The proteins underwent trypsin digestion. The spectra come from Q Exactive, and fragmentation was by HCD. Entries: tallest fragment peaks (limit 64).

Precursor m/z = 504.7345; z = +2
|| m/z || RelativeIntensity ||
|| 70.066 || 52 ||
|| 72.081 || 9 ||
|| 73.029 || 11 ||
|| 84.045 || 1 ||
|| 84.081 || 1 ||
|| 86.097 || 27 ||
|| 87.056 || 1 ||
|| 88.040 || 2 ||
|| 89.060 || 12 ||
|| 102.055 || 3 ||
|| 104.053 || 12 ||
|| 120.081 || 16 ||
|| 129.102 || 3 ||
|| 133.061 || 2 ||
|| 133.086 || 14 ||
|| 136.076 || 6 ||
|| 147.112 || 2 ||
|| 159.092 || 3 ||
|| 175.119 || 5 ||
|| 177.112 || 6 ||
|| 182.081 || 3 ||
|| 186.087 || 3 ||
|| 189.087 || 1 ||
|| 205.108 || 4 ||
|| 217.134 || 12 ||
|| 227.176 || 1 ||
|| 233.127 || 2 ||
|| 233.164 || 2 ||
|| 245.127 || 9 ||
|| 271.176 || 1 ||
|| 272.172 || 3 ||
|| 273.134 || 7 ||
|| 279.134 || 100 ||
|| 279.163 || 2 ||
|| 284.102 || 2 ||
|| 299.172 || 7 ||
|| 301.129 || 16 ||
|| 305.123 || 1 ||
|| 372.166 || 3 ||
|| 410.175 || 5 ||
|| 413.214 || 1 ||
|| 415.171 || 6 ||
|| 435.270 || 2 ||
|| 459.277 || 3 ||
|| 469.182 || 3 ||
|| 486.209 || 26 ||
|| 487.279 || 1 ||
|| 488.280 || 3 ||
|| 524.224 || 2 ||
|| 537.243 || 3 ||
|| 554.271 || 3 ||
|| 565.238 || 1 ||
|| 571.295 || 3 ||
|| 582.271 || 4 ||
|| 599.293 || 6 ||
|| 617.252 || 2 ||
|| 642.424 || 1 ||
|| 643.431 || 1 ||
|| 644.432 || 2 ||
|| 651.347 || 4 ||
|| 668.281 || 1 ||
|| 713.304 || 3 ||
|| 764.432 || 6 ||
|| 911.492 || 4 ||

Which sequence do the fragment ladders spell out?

Precursor m/z 504.7345 at 2+ works out to 1007.454 Da neutral mass.

y fragments, read from the C-terminus, starting with one water and one proton (19.018):
y1 182.081: +163.063 = Y
y2 279.134: +97.053 = P
y3 410.175: +131.041 = M
Going from the last y ion to the whole peptide (MH+): 598.29 = an open gap

b ladder, starting at 1.007 for a proton, read from the N-terminus:
b2 301.129: +300.122 = possibly H + Y, or N + W
b3 415.171: +114.042 = N
b4 486.209: +71.038 = A
b5 599.293: +113.084 = L/I
Step from the final b ion to the whole peptide (MH+ - H2O): 391.16 = an open gap

Reading, N- to C-terminus: <300.122>NALMPY (unresolved stretches are given as masses). L stands for leucine or isoleucine, which have the same mass.

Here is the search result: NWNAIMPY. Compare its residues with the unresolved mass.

300.122 = NW (calculated 300.122)
Peptide mass: 1007.453 Da (calculated).

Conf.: 0.99
Peak labels: y(2) 279.134; P immonium 70.066; L/I immonium 86.097; b(4) 486.209; b(2) 301.129; M immonium 104.053; a(2) 273.134; int NAI 299.172; b(5) 599.293; b(3) 415.171; Y immonium 136.076; y(3) 410.175; b(5)-NH3 582.271; b(4)-NH3 469.182; int NA 186.087; W immonium 159.092; int WNA 372.166; y(1) 182.081; b(6)-NH3 713.304; a(5) 571.295; b(2)-NH3 284.102; a(1) 87.056